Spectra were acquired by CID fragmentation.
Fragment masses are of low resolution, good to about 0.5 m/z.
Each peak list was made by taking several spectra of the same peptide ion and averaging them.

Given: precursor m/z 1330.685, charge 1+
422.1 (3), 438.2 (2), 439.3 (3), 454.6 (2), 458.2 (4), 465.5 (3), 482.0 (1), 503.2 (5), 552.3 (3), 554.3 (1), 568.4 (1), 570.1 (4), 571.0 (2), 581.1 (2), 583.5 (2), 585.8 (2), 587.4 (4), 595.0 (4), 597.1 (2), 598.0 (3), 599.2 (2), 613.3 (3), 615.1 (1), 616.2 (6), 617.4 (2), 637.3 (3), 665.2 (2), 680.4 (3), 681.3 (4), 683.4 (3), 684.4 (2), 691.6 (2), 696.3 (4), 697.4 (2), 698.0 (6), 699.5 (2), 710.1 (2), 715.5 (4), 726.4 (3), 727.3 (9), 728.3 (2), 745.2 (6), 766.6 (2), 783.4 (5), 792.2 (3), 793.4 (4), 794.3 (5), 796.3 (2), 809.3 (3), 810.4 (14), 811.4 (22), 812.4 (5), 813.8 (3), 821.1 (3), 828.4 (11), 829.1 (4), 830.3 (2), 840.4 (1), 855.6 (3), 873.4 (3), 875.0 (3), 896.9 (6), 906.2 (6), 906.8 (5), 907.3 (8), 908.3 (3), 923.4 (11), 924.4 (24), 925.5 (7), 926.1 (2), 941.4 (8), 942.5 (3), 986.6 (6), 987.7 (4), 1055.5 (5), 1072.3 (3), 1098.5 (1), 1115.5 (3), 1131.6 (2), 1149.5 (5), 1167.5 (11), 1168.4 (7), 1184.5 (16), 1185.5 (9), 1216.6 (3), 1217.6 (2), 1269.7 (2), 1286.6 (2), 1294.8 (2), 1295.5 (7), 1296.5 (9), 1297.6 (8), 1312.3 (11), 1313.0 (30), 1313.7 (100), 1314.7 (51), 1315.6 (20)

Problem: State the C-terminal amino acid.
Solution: K = lysine.

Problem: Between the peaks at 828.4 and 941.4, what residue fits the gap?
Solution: The distance between the peaks is 113.0, which fits the residue mass of leucine or isoleucine (L/I), 113.1.

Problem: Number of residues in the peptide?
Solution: Its length is 11 residues.

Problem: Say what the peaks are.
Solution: 828.4 b7, 941.4 b8 +I, 1184.5 b10 +NE, 727.3 y6-NH3, 810.4 b7-H2O, 923.4 b8-H2O, 1313.7 prec-NH3, 728.3 y6-NH3 isotope, 942.5 b8 isotope, 1185.5 b10 isotope

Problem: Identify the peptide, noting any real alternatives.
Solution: NTELEQLINEK
Chance of being right: 99%

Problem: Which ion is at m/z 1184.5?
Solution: For m/z 1184.5, the assignment is b10: the first 10 residues (NTELEQLINE), charge 1+.

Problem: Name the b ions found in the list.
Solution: b7, b8 and b10.